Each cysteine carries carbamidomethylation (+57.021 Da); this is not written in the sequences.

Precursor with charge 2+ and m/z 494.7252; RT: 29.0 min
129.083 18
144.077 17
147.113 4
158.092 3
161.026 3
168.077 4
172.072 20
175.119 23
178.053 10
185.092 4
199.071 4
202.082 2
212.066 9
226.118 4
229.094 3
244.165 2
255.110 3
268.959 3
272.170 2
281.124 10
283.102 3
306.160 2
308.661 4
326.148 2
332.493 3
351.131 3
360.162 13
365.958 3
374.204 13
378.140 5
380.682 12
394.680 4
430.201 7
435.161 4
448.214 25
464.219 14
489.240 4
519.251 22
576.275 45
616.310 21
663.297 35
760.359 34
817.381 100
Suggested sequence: (carb)-QGPSGASGER
Reliability: strong
Molecular formula: C37H61N15O17; Calculated mass: 987.4370 Da; Backbone bonds with an ion: 7 of 9; From protein: Collagen alpha-1(I) chain (COL1A1, P02452); Position in protein: 985-994; Protein's organism: Homo sapiens; Measured neutral mass: 987.436 Da
Matched peaks: a1 (144.08) | y1-NH3 (158.09) | b1 (172.07) | y1 (175.12) | internal PS (185.09) | b2-NH3 (212.07) | b2 (229.09) | b3 (326.15) | y8++ (380.68) | y4-H2O (430.20) | y4 (448.21) | y5 (519.25) | y6 (576.28) | y7 (663.30) | y8 (760.36) | y9 (817.38)

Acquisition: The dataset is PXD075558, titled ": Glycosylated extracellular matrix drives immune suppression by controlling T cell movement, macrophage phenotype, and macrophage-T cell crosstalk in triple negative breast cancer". organism=Homo sapiens. Protein cleavage by trypsin. The measurements were made on Q Exactive.